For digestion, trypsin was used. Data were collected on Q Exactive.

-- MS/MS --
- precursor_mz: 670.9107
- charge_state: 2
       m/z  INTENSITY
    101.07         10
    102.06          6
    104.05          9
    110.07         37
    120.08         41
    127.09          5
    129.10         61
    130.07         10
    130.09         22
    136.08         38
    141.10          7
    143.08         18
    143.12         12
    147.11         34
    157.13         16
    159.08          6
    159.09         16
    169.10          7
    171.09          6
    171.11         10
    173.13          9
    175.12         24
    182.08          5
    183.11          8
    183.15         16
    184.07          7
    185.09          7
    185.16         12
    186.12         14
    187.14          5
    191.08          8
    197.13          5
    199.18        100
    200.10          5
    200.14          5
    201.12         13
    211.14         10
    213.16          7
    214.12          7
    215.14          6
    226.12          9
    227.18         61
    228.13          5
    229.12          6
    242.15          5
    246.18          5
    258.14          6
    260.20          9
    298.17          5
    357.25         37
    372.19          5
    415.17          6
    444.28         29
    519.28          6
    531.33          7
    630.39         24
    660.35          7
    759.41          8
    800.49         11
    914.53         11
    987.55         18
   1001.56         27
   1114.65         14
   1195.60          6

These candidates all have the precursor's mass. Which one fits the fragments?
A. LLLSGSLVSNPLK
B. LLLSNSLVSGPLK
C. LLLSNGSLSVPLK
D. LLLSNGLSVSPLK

LLLSNGLSVSPLK, candidate D. Ion matches (b and y): 7 for A, 8 for B, 8 for C and 10 for D.

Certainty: very strong, 99%
Explained peaks:
- a2, 199.18
- y1-H2O, 129.10
- b2, 227.18
- y3, 357.25
- y1, 147.11
- y4, 444.28
- y10, 1001.56
- y6, 630.39
- y1-NH3, 130.09
- y11, 1114.65
- y8, 800.49
- y9, 914.53
- y2, 260.20
- int GLS, 258.14
- int LSNG, 372.19
- int SPL, 298.17